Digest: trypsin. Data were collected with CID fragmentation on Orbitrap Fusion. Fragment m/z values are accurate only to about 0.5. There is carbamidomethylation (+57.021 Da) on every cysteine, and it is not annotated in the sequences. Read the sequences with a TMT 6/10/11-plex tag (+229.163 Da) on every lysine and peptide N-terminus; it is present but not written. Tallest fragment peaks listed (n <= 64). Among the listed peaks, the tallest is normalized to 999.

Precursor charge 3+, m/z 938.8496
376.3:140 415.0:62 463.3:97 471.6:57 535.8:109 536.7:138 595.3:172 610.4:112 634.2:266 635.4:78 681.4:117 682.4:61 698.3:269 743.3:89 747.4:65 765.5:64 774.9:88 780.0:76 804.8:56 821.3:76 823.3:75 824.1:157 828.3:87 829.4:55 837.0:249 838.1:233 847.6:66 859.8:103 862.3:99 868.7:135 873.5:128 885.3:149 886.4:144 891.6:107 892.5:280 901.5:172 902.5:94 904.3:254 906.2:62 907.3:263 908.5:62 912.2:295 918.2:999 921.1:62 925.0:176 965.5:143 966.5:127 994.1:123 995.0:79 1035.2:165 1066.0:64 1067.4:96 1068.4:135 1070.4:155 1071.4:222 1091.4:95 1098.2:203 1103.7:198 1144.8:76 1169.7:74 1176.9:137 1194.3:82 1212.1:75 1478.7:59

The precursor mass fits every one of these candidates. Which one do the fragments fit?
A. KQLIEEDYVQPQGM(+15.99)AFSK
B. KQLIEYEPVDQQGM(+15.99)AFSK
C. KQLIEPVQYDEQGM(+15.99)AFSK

Result: C, KQLIEPVQYDEQGM(+15.99)AFSK.

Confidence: 99%
Assignments: 376.3 is y1; 463.3 is y2; 535.8 is b5++; 610.4 is y3; 681.4 is y4; 682.4 is y4 isotope; 698.3 is b2-NH3 or b8++; 774.9 is y11++; 824.1 is y12++; 828.3 is y5 or b3; 837.0 is b10++; 885.3 is y6; 892.5 is b11-H2O++; 901.5 is b11++; 965.5 is b12++; 994.1 is y15++ or b13++; 1067.4 is b14++; 1070.4 is b5; 1176.9 is b16++